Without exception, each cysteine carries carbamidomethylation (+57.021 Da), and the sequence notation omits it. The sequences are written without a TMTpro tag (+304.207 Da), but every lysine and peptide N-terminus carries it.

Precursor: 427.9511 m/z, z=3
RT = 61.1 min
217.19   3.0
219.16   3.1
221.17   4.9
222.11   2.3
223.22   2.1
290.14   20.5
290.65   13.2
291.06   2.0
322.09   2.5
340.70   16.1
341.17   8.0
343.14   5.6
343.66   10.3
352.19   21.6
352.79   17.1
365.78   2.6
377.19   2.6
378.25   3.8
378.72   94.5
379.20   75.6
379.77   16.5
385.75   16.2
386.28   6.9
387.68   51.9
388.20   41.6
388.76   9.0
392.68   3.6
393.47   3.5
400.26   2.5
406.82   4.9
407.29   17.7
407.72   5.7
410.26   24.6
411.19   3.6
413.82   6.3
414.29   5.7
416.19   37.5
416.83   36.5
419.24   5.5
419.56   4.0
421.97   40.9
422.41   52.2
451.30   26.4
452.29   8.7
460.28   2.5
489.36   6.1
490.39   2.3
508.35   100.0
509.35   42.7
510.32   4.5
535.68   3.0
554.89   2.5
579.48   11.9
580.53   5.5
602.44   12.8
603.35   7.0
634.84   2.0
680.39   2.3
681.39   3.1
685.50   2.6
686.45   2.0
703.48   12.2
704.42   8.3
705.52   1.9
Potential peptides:
#1 AILTAGK 65%
#2 ALITAGK 30%
The I/L forms fit the peaks equally well.
Peak labels, taking the likeliest candidate:
| m/z | ion |
|---|---|
| 451.30 | y1 |
| 508.35 | y2 |
| 579.48 | y3 |
| 290.14 | y3^2+ |
| 680.39 | y4 |
| 340.70 | y4^2+ |
| 489.36 | b2 |
| 602.44 | b3 |
| 703.48 | b4 |
| 352.19 | b4^2+ |
| 387.68 | b5^2+ |
| 416.19 | b6^2+ |
| 685.50 | b4-18 |
| 378.72 | b5-18^2+ |
| 407.29 | b6-18^2+ |
| 421.97 | p-18^3+ |
| 452.29 | y1 iso1 |
| 509.35 | y2 iso1 |
| 580.53 | y3 iso1 |

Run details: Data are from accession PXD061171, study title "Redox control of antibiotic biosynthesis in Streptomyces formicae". Material from Streptomyces formicae was analysed. The sample: material: whole-cell biomass; medium: SFM agar; time: 5 days growth. Proteolysis: trypsin. Fragmentation by CID; spectra measured on Orbitrap Eclipse. Fragment tolerance: 0.5 m/z.